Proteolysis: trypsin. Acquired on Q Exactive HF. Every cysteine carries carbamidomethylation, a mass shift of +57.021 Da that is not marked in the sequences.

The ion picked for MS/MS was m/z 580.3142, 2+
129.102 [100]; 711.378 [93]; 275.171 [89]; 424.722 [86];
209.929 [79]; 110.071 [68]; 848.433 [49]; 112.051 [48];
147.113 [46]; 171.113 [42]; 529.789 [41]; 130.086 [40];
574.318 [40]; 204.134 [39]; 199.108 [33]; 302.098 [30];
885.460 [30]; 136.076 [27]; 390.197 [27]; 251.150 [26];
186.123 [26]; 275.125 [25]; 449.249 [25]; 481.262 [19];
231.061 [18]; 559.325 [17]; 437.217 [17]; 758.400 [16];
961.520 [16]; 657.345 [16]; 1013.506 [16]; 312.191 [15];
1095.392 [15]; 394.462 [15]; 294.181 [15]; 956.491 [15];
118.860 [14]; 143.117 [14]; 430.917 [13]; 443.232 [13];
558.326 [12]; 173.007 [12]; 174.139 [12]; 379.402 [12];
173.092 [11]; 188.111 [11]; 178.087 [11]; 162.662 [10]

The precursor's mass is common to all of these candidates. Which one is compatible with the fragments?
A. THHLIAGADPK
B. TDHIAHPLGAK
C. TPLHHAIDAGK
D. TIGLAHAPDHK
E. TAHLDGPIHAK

Candidate C: TPLHHAIDAGK. b and y ions that find a matching peak: 3 for A, 6 for B, 19 for C, 3 for D and 4 for E.

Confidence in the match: almost certain, 99%
Peak annotations: imm(H) at 110.071, y1-H2O at 129.102, y1-NH3 at 130.086, y1 at 147.113, a2 at 171.113, y2-H2O at 186.123, b2 at 199.108, y2 at 204.134, int LH at 251.150, int HH at 275.125, y3 at 275.171, b3-H2O at 294.181, b3 at 312.191, y4 at 390.197, y8++ at 424.722, b8++ at 443.232, b4 at 449.249, y9++ at 481.262, y10++ at 529.789, y6 at 574.318, b6 at 657.345, y7 at 711.378, y8 at 848.433, b8 at 885.460, b9 at 956.491, y9 at 961.520, b10 at 1013.506